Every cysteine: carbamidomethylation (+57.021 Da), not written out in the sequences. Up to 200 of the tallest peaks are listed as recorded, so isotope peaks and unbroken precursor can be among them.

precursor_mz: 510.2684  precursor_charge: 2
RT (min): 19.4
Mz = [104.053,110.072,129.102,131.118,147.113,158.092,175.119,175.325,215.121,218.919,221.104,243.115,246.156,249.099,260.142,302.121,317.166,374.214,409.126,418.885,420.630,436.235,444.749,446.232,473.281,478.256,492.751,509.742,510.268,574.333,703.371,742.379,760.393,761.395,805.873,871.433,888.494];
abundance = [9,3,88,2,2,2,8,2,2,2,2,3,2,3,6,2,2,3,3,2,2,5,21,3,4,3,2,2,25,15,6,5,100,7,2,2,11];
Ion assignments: imm M = 104.053 | y1-NH3 = 158.092 | y1 = 175.119 | b2-NH3 = 243.115 | y2 = 246.156 | b2 = 260.142 | b3 = 317.166 | y3 = 374.214 | y8-NH3++ = 436.235 | y8++ = 444.749 | y4 = 473.281 | precursor++ = 510.268 | y5 = 574.333 | y6 = 703.371 | y7-H2O = 742.379 | y7 = 760.393 | y7 iso1 = 761.395 | y8 = 888.494
Putative peptide: MKGETVQAR 99%
Chemical formula: C41H74N14O14S | Error: -0.7 ppm | Share of listed intensity explained: 64%

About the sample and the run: This one is from Mus musculus. Recorded for this sample: genotype: wild type; material: kidney; extract: integral membrane fraction (carbonate-extracted); time: adult. Proteins were subjected to digestion with trypsin.